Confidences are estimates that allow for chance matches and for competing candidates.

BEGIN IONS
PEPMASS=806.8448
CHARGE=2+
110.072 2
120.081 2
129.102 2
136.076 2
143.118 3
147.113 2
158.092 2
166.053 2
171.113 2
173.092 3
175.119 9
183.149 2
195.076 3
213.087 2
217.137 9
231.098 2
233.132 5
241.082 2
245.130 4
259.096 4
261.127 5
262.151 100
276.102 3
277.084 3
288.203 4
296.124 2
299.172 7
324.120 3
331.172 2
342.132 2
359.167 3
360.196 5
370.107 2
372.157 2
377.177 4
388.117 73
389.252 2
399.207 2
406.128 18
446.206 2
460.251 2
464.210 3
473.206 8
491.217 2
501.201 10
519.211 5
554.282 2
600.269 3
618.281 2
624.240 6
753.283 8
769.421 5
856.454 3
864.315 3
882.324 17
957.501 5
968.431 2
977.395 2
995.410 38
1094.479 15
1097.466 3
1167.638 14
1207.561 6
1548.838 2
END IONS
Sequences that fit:
1) EEM[Oxidation]LVIEEC[Carbamidomethyl]SN[Deamidated]SR: 0.99
Modifications: oxidation on M3, carbamidomethylation on C9 and deamidation on N11
Chemical formula: C63H105N17O28S2
Monoisotopic mass: 1611.6756 Da
Error: -0.4 ppm
Matched intensity: 75%
Marked peaks: y1 175.119 | y2 262.151 | y3 377.177 | y4 464.210 | y5 624.240 | y6 753.283 | y7 882.324 | y8 995.410 | y9 1094.479 | y10 1207.561 | b3 406.128 | b4 519.211 | b5 618.281 | y1-17 158.092 | y3-18 359.167 | y7-18 864.315 | y8-18 977.395 | b2-18 241.082 | b3-64 342.132 | b3-18 388.117 | b4-18 501.201 | b5-64 554.282 | b5-18 600.269 | a2 231.098 | a4 491.217 | int M[Oxidation]L-28 233.132 | int M[Oxidation]L 261.127 | int EM[Oxidation] 277.084 | int M[Oxidation]LV 360.196

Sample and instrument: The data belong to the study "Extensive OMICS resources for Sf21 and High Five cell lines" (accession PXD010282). Species listed for the study: Spodoptera frugiperda and Trichoplusia ni. Protein digestion was performed with trypsin. Where isotope peaks gave a fragment's charge, it was converted to its singly charged m/z.